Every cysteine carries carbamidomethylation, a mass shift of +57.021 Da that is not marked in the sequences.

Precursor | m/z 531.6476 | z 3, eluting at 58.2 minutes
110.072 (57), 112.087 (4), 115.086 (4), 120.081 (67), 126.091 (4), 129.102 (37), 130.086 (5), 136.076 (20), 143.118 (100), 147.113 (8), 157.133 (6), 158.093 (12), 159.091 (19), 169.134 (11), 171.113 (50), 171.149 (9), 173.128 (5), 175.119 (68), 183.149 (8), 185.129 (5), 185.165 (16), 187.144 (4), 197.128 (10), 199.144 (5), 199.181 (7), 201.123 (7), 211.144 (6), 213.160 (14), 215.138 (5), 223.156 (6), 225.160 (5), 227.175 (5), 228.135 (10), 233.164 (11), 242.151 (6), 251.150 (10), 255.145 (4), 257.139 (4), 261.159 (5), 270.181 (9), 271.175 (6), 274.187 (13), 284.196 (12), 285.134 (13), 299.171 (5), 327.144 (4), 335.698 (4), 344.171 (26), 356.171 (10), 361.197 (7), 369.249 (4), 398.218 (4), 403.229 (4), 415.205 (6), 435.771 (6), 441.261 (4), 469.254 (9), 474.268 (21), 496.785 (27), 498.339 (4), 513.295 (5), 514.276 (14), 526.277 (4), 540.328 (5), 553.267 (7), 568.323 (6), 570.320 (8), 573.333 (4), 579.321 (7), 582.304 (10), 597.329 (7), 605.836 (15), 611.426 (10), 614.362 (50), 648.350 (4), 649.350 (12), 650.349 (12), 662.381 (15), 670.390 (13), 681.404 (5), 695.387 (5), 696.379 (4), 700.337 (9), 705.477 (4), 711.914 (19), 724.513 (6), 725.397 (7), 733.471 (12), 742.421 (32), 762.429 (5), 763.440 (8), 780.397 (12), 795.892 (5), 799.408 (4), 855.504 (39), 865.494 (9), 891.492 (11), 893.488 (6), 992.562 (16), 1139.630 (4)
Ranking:
- AVVLAFHLQPTQLR	very strong, 99%
Chemical formula: C74H121N21O18
Bond coverage: 9 of 13
Precursor neutral mass: 1591.921 Da
Residues the ladder does not order: A1-V2, P10-L13
Fragment matches: 175.119 [y1]; 614.362 [y5]; 742.421 [y6]; 855.504 [y7]; 992.562 [y8]; 496.785 [y8²⁺]; 1139.630 [y9]; 570.320 [y9²⁺]; 605.836 [y10²⁺]; 662.381 [y11²⁺]; 711.914 [y12²⁺]; 171.113 [b2]; 270.181 [b3]; 158.093 [y1-NH3]; 271.175 [y2-NH3]; 597.329 [y5-NH3]; 299.171 [y5-NH3²⁺]; 725.397 [y6-NH3]; 143.118 [a2]; 157.133 [LA-CO internal]; 171.149 [VV-CO internal]; 185.129 [LA internal]; 185.165 [VL-CO internal]; 199.144 [VV internal]; 213.160 [VL internal]; 223.156 [HL-CO internal]; 242.151 [LQ internal]; 251.150 [HL internal]; 257.139 [FH-CO internal]; 284.196 [VLA internal]; 285.134 [FH internal]; 356.171 [AFH internal]; 398.218 [FHL internal]; 469.254 [LAFH internal]; 526.277 [FHLQ internal]; 110.072 [Imm-H]; 112.087 [Imm-R-NH3]; 120.081 [Imm-F]

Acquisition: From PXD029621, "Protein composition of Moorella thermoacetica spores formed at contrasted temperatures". The sample was prepared from Moorella thermoacetica ATCC 39073. The study asks how sporulation temperature affects the structure and protein composition of Moorella thermoacetica spores. Spores were produced at the optimal (55 °C) or low-limit (45 °C) temperature, and total spore protein extracts were compared by label-free shotgun proteomics on three biological replicates per temperature. The sample: strain: ATCC 39073; material: spores; treatment: sporulation at 55 °C; medium: meat liver agar; extract: total spore protein extract. Digested with trypsin. Fragmentation by HCD; spectra measured on Exactive Plus.